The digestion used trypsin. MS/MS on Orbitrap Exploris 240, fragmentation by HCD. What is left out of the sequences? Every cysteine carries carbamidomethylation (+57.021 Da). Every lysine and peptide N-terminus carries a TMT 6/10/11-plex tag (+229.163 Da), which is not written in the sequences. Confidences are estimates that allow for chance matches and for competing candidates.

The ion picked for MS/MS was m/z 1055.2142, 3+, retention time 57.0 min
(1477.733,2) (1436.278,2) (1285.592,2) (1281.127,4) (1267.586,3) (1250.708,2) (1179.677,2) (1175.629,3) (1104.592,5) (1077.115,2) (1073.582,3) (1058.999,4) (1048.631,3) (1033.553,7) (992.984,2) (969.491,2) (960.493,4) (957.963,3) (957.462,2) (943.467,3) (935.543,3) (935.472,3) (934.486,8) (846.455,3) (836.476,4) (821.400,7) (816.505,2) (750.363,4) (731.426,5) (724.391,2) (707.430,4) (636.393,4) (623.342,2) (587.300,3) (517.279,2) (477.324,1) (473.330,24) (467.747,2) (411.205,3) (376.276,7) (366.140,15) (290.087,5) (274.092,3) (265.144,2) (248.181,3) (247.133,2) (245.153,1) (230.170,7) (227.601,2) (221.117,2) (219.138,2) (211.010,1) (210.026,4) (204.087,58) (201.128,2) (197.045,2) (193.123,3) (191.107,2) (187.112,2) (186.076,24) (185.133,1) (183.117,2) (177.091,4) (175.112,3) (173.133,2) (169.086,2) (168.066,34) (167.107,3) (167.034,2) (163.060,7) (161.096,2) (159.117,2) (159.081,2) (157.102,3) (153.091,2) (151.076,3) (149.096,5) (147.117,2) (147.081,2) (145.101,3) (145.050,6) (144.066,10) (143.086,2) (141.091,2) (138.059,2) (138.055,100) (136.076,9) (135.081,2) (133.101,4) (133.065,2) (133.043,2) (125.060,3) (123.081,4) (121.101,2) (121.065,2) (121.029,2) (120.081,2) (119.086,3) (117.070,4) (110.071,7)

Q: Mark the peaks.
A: 376.276 y1 | 473.330 y2 | 636.393 y3 | 707.430 y4 | 836.476 y5 | 935.543 y6 | 1048.631 y7 | 1179.677 y8 | 1250.708 y9 | 587.300 b4 | 750.363 b5 | 821.400 b6 | 934.486 b7 | 1033.553 b8 | 1104.592 b9 | 1175.629 b10 | 1477.733 b13 | 957.462 b18^2 | 992.984 b19^2 | 110.071 imm(H) | 133.043 imm(C(cam)) | 136.076 imm(Y) | 230.170 whole tag | 957.963 b18^2 iso1

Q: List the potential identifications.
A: DGGQYALVAACAAGGQGHAMIVEAYPK (prob. 0.99)

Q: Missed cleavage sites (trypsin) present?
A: Missed cleavages: none.

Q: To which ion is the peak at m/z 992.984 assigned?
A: The signal at m/z 992.984 corresponds to b19^2, namely the first 19 residues (DGGQYALVAACAAGGQGHA), charge 2+.